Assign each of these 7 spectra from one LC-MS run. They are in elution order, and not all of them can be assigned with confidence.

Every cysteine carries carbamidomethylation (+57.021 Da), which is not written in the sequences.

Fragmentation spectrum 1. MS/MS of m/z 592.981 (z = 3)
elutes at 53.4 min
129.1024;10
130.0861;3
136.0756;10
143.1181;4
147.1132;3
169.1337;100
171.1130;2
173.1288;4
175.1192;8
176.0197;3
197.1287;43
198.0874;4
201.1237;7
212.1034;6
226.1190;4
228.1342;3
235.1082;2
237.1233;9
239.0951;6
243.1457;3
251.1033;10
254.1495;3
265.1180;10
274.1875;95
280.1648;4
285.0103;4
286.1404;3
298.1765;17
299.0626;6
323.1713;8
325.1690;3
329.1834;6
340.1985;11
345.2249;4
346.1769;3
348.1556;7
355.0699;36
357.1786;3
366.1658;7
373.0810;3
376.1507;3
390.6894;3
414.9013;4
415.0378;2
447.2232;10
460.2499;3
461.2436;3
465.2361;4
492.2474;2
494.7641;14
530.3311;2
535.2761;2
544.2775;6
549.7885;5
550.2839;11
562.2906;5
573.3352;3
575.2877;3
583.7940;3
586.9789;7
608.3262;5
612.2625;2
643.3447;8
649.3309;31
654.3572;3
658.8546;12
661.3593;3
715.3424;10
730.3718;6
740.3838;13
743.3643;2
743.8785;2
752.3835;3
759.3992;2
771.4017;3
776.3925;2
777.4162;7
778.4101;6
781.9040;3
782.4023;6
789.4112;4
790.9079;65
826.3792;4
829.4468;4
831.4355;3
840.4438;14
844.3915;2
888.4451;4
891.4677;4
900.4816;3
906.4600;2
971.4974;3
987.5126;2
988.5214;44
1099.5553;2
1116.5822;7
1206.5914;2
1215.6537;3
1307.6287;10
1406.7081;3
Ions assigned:
175.1192  y1 +R
274.1875  y2 +V
649.3309  y5 +PYD
325.1690  y5(2+)
891.4677  y7 +NK
988.5214  y8 +P
494.7641  y8(2+)
1116.5822  y9 +Q
1215.6537  y10 +V
608.3262  y10(2+)
658.8546  y11(2+) +T
740.3838  y12(2+) +Y
790.9079  y13(2+) +T
840.4438  y14(2+) +V
197.1287  b2 +PV
298.1765  b3 +T
461.2436  b4 +Y
562.2906  b5 +T
661.3593  b6 +V
789.4112  b7 +Q
752.3835  b13(2+)
971.4974  y8-17
1099.5553  y9-17
549.7885  y9-18(2+)
550.2839  y9-17(2+)
781.9040  y13-18(2+)
782.4023  y13-17(2+)
831.4355  y14-18(2+)
280.1648  b3-18
544.2775  b5-18
643.3447  b6-18
771.4017  b7-18
169.1337  a2
586.9789  precursor-18(3+)
173.1288  int VT-28
201.1237  int VT
212.1034  int PN
226.1190  int QP
228.1342  int VQ
237.1233  int TY-28
243.1457  int NK
265.1180  int TY
329.1834  int TVQ
340.1985  int PNK
348.1556  int TYT-18
366.1658  int TYT
376.1507  int PYD
465.2361  int VTYT
492.2474  int YTVQ
715.3424  int PNKPYD
136.0756  immonium Y
Suggested sequence: PVTYTVQPNKPYDVR (very strong, 99%)
Matched intensity: 75%

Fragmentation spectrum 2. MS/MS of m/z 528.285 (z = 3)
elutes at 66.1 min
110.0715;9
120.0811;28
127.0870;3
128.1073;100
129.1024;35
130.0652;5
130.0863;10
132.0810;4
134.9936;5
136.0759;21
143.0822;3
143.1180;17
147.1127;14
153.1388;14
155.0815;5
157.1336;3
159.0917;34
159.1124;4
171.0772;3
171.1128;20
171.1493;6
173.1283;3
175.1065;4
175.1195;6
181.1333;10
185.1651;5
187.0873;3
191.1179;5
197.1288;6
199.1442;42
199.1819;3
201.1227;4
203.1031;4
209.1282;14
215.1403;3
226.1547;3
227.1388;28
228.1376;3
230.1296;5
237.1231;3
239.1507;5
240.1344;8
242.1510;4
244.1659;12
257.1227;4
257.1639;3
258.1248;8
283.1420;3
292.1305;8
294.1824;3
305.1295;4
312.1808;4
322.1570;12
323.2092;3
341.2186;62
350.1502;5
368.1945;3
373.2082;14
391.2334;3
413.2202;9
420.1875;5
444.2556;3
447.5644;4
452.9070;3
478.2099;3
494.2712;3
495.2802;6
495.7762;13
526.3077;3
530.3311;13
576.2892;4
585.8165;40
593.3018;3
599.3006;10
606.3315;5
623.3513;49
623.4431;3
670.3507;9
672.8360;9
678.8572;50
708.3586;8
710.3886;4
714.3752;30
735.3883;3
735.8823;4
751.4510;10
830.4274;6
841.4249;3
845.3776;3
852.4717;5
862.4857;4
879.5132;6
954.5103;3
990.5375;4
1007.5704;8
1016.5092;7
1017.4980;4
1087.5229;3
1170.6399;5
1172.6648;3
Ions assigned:
147.1127  y1 +K
244.1659  y2 +P
341.2186  y3 +P
171.1128  y3(2+)
526.3077  y5 +GQ
623.3513  y6 +P
312.1808  y6(2+)
751.4510  y7 +K
879.5132  y8 +Q
1007.5704  y9 +Q
714.3752  y12(2+) +SWF
576.2892  b4
670.3507  b11(2+)
129.1024  y1-18
130.0863  y1-17
226.1547  y2-18
227.1388  y2-17
323.2092  y3-18
606.3315  y6-17
862.4857  y8-17
990.5375  y9-17
495.7762  y9-17(2+)
128.1073  a1
215.1403  a2
127.0870  int PG-28
155.0815  int PG
257.1639  int QK
283.1420  int PGQ
120.0811  immonium F
159.0917  immonium W
Suggested sequence: [+42.0106]-LSWFQQKPGQPPK (moderate, 80%)

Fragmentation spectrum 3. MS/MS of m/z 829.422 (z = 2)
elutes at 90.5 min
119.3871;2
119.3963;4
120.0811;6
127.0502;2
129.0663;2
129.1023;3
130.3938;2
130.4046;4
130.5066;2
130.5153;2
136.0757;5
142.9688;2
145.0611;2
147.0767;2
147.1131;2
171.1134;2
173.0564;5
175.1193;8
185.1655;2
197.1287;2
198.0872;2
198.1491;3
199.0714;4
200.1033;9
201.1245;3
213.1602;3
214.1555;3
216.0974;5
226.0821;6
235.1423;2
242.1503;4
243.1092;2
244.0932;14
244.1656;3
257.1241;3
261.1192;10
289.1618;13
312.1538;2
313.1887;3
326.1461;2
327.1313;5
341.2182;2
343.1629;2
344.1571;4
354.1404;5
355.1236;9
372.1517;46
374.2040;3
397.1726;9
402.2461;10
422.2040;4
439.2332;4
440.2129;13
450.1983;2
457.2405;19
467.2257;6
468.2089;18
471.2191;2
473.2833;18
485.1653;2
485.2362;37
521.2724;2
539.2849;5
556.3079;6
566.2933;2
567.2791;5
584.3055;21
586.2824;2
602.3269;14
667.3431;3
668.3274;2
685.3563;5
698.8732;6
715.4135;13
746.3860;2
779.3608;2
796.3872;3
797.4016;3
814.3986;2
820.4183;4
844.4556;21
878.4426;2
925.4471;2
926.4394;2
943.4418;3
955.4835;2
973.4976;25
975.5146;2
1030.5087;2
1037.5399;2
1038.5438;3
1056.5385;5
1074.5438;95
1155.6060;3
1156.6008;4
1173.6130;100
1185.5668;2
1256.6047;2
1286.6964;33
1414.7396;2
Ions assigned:
175.1193  y1 +R
289.1618  y2 +N
402.2461  y3 +L
473.2833  y4 +A
602.3269  y5 +E
715.4135  y6 +L
844.4556  y7 +E
973.4976  y8 +E
1074.5438  y9 +T
1173.6130  y10 +V
1286.6964  y11 +I
173.0564  b2 +N[+0.9840]G
244.0932  b3 +A
372.1517  b4 +Q
485.2362  b5 +I
584.3055  b6 +V
685.3563  b7 +T
814.3986  b8 +E
943.4418  b9 +E
1185.5668  b11 +LE
1256.6047  b12 +A
955.4835  y8-18
1155.6060  y10-18
698.8732  y12-18(2+)
226.0821  b3-18
354.1404  b4-18
355.1236  b4-17
467.2257  b5-18
468.2089  b5-17
566.2933  b6-18
567.2791  b6-17
667.3431  b7-18
668.3274  b7-17
796.3872  b8-18
145.0611  a2
216.0974  a3
344.1571  a4
457.2405  a5
556.3079  a6
820.4183  precursor-18(2+)
129.0663  int GA
185.1655  int IV-28
200.1033  int AQ
201.1245  int VT
213.1602  int IV
214.1555  int QI-28
242.1503  int QI
257.1241  int GAQ
313.1887  int AQI
341.2182  int QIV
1156.6008  y10-18 13C
Suggested sequence: N[+0.9840]GAQIVTEELEALNR (very strong, 98%)
Matched intensity: 81%

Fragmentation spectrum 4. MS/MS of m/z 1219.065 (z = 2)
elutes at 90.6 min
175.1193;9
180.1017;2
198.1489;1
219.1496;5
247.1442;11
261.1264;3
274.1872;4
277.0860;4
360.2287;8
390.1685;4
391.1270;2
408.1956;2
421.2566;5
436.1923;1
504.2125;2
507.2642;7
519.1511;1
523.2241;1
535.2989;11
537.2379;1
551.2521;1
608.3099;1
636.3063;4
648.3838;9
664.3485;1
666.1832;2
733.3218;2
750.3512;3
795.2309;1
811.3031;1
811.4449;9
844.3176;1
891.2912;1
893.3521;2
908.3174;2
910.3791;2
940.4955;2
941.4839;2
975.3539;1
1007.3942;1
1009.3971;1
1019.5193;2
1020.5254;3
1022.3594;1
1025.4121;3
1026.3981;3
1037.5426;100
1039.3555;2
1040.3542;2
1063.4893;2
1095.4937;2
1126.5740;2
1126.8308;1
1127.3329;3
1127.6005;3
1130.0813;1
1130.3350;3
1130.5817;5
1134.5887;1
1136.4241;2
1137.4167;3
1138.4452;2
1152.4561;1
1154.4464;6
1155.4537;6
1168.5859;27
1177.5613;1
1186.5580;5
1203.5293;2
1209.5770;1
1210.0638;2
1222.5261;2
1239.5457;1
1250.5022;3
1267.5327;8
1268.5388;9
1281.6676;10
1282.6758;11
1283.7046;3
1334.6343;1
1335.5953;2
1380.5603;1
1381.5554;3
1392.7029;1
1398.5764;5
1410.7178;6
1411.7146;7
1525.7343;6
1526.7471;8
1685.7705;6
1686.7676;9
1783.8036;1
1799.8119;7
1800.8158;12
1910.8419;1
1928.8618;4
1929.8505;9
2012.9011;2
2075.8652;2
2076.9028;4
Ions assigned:
175.1193  y1 +R
274.1872  y2 +V
421.2566  y3 +F
535.2989  y4 +N
648.3838  y5 +L
811.4449  y6 +Y
940.4955  y7 +E
1037.5426  y8 +P
1168.5859  y9 +M
1281.6676  y10 +L
1410.7178  y11 +E
1525.7343  y12 +D
1685.7705  y13 +C
1799.8119  y14 +N
1928.8618  y15 +E
247.1442  b2 +VF
360.2287  b3 +I
507.2642  b4 +M[+15.9949]
636.3063  b5 +E
750.3512  b6 +N
910.3791  b7 +C
1025.4121  b8 +D
1154.4464  b9 +E
1267.5327  b10 +L
1398.5764  b11 +M
1020.5254  y8-17
1392.7029  y11-18
1910.8419  y15-18
733.3218  b6-17
893.3521  b7-17
1007.3942  b8-18
1137.4167  b9-17
1203.5293  b10-64
1250.5022  b10-17
1380.5603  b11-18
1381.5554  b11-17
219.1496  a2
608.3099  a5
1239.5457  a10
261.1264  int IM[+15.9949]
277.0860  int M[+15.9949]E
390.1685  int IM[+15.9949]E
391.1270  int M[+15.9949]EN
408.1956  int FIM[+15.9949]
504.2125  int IM[+15.9949]EN
519.1511  int ENCD
537.2379  int FIM[+15.9949]E
1155.4537  b9 13C
1268.5388  b10 13C
1282.6758  y10 13C
1411.7146  y11 13C
1526.7471  y12 13C
1686.7676  y13 13C
1800.8158  y14 13C
1929.8505  y15 13C
Suggested sequence: VFIM[+15.9949]ENCDELMPEYLNFVR as its M+2 isotope (very strong, 99%)
Matched intensity: 82%

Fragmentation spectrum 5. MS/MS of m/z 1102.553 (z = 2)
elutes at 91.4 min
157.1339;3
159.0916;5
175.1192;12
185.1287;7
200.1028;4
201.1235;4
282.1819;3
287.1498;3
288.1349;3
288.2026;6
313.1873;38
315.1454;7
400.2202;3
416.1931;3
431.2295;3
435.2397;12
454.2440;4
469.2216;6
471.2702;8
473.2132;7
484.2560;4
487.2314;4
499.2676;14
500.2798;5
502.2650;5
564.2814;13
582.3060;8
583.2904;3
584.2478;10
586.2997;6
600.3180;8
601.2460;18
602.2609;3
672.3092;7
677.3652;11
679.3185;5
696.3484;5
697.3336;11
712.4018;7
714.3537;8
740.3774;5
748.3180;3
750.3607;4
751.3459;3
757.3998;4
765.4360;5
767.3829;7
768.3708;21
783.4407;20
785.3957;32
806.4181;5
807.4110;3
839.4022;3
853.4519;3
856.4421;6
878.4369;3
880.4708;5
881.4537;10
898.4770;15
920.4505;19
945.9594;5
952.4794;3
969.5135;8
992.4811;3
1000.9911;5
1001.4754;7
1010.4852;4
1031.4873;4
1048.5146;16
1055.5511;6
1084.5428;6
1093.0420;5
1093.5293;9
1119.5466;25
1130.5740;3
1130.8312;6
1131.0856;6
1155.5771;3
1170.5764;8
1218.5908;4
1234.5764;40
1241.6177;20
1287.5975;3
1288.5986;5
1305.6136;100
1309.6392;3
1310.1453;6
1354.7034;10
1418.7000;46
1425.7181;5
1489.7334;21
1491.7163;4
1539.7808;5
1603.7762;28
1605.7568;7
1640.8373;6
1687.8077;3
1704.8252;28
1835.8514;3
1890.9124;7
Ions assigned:
175.1192  y1 +R
288.2026  y2 +L
435.2397  y3 +M[+15.9949]
564.2814  y4 +E
677.3652  y5 +L
920.4505  y7 +NE
1048.5146  y8 +Q
1119.5466  y9 +A
1234.5764  y10 +D
1305.6136  y11 +A
1418.7000  y12 +I
1489.7334  y13 +A
1603.7762  y14 +N
1704.8252  y15 +T
1890.9124  y16 +W
945.9594  y16(2+)
185.1287  b2 +IA
313.1873  b3 +Q
499.2676  b4 +W
600.3180  b5 +T
714.3537  b6 +N
785.3957  b7 +A
898.4770  b8 +I
969.5135  b9 +A
1084.5428  b10 +D
1155.5771  b11 +A
500.2798  y4-64
1031.4873  y8-17
1055.5511  y9-64
1170.5764  y10-64
1241.6177  y11-64
1287.5975  y11-18
1354.7034  y12-64
1539.7808  y14-64
1687.8077  y15-17
1001.4754  y17-17(2+)
582.3060  b5-18
583.2904  b5-17
696.3484  b6-18
697.3336  b6-17
767.3829  b7-18
768.3708  b7-17
880.4708  b8-18
881.4537  b8-17
157.1339  a2
471.2702  a4
757.3998  a7
1093.0420  precursor-18(2+)
1093.5293  precursor-17(2+)
200.1028  int AQ
287.1498  int QW-28
288.1349  int WT
315.1454  int QW
400.2202  int TNAI
416.1931  int QWT
473.2132  int WTNA
487.2314  int AQWT
159.0916  immonium W
1288.5986  y11-18 13C
Suggested sequence: IAQWTNAIADAQNELEM[+15.9949]LR as its M+1 isotope (strong, 90%)
Matched intensity: 77%

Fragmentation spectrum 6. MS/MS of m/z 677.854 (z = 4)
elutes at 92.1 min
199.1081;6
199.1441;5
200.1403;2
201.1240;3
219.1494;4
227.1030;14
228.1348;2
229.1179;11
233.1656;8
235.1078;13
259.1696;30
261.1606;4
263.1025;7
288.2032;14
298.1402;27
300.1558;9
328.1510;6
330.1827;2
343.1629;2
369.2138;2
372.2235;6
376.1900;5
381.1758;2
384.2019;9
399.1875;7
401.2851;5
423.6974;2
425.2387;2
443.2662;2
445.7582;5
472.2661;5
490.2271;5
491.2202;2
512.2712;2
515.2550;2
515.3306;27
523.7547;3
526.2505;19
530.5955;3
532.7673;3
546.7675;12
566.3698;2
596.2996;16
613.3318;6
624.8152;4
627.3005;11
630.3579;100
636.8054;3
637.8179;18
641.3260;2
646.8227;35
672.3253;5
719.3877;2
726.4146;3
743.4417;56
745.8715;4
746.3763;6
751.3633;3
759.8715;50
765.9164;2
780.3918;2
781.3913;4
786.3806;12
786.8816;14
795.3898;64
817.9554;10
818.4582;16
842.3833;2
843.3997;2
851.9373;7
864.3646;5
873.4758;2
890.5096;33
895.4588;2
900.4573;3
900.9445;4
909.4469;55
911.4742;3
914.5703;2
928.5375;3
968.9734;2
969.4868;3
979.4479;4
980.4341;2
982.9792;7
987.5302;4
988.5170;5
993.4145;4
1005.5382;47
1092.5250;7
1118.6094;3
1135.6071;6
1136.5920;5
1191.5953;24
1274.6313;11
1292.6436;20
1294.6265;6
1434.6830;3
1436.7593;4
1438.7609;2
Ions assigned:
288.2032  y2 +LR
401.2851  y3 +L
515.3306  y4 +N
630.3579  y5 +D
743.4417  y6 +L
372.2235  y6(2+)
890.5096  y7 +F
445.7582  y7(2+)
1005.5382  y8 +D
384.2019  b3 +FVH
842.3833  b7
979.4479  b8 +H
490.2271  b8(2+)
1092.5250  b9 +L
546.7675  b9(2+)
1191.5953  b10 +V
596.2996  b10(2+)
1292.6436  b11 +T
646.8227  b11(2+)
759.8715  b13(2+) +PE
795.3898  b14(2+) +A
530.5955  b14(3+)
851.9373  b15(2+) +L
909.4469  b16(2+) +D
982.9792  b17(2+) +F
613.3318  y5-17
726.4146  y6-17
873.4758  y7-17
987.5302  y8-18
988.5170  y8-17
1274.6313  b11-18
637.8179  b11-18(2+)
751.3633  b13-17(2+)
786.3806  b14-18(2+)
786.8816  b14-17(2+)
219.1494  a2
199.1081  int TP
200.1403  int NL-28
201.1240  int VT
227.1030  int PE
228.1348  int NL
229.1179  int LD
233.1656  int FL-28
235.1078  int DF-28
261.1606  int FL
263.1025  int DF
298.1402  int PEA
300.1558  int ALD
328.1510  int TPE
343.1629  int LDN
376.1900  int LDF
399.1875  int TPEA
526.2505  int PEALD
Suggested sequence: FVHSENQHLVTPEALDFLDNLLR as its M+1 isotope (very strong, 99%)
Matched intensity: 81%

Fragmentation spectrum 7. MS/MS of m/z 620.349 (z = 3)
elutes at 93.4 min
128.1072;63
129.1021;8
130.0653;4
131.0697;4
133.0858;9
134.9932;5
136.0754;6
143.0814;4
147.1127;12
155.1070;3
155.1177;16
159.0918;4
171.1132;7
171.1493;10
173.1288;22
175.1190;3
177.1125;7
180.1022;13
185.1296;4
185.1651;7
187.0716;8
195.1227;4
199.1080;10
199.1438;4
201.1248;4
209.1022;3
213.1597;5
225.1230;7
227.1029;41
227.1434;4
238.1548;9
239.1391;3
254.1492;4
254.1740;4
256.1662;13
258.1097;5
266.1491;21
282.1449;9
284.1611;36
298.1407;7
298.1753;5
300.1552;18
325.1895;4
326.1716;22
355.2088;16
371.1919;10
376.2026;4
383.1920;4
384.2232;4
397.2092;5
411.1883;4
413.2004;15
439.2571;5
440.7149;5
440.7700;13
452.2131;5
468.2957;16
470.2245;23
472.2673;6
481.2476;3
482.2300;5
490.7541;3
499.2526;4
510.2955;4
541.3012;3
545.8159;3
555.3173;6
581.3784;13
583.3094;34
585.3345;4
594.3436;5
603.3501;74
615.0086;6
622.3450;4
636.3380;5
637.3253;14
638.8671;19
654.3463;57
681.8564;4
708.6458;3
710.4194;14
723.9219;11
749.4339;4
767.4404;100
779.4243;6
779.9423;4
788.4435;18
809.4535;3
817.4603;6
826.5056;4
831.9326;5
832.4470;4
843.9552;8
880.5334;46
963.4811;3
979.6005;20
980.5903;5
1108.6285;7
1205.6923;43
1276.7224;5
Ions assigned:
147.1127  y1 +K
355.2088  y3 +AH
468.2957  y4 +L
581.3784  y5 +I
710.4194  y6 +E
767.4404  y7 +G
384.2232  y7(2+)
880.5334  y8 +L
440.7700  y8(2+)
979.6005  y9 +V
1108.6285  y10 +E
1205.6923  y11 +P
603.3501  y11(2+)
1276.7224  y12 +A
638.8671  y12(2+)
723.9219  y14(2+) +GL
788.4435  y15(2+) +E
284.1611  b2 +[+42.0106]-IQ
413.2004  b3 +E
470.2245  b4 +G
583.3094  b5 +L
654.3463  b6 +A
129.1021  y1-18
749.4339  y7-18
545.8159  y10-18(2+)
594.3436  y11-18(2+)
843.9552  y16-17(2+)
266.1491  b2-18
452.2131  b4-18
636.3380  b6-18
637.3253  b6-17
128.1072  a1
256.1662  a2
555.3173  a5
171.1132  int GL
185.1296  int LA
185.1651  int VL-28
187.0716  int EG
199.1080  int PE-28
209.1022  int AH
213.1597  int VL
227.1029  int PE
258.1097  int QE
282.1449  int EGL-18
298.1407  int APE
300.1552  int EGL
326.1716  int PEV
371.1919  int EGLA
397.2092  int APEV
439.2571  int PEVL
Suggested sequence: [+42.0106]-IQEGLAPEVLGEILAHK (strong, 85%)
Matched intensity: 77%

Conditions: Organisms in this study: Caenorhabditis briggsae and Pristionchus pacificus. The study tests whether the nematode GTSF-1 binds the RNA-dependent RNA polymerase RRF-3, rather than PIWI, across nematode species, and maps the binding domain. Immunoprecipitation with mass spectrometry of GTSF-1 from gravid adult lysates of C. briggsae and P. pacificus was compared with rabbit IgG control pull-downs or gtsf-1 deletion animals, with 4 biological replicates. Experimental condition: material: whole animals (gravid adults); genotype: wild type; treatment: IgG control (rabbit IgG); time: adult; extract: immunoprecipitation. Proteolytic enzyme: trypsin. MS2 spectra: HCD, acquired on Q Exactive Plus.